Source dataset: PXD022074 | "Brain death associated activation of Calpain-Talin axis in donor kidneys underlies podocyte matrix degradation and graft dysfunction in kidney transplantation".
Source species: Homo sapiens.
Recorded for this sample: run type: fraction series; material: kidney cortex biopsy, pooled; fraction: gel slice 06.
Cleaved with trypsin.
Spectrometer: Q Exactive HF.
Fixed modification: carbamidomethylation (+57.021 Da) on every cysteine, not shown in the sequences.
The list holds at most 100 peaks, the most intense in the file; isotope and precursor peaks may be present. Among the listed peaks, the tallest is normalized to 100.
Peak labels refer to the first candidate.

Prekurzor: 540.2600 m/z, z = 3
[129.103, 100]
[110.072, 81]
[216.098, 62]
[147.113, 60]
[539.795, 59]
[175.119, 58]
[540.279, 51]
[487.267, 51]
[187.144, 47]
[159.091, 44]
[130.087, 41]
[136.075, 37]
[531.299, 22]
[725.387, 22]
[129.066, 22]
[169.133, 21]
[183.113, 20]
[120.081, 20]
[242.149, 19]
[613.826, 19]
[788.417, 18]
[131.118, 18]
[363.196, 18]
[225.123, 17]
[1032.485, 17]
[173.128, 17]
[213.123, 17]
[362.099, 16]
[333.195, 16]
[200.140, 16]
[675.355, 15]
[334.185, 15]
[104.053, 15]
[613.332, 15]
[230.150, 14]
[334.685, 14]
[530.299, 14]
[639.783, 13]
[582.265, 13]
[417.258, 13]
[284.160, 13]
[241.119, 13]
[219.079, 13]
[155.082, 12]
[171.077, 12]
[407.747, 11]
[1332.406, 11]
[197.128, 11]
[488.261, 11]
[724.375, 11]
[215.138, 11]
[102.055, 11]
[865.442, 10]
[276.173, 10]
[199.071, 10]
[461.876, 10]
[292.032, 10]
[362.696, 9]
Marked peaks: y1 (175.119), y3 (417.258), y5 (675.355), y6 (788.417), y8 (1032.485), y9++ (582.265), y10++ (639.783), b2 (242.149), b2-NH3 (225.123), imm E (102.055), imm M (104.053)
Likeliest peptide: LQVDMDELEEKNR
Confidence in the match: fairly confident, 90%
Molecular formula: C66H111N19O26S
Theoretical neutral mass: 1617.7668 Da
Explained intensity: 15%
Source protein: TATA element modulatory factor (TMF1, P82094)
Measured neutral mass: 1617.758 Da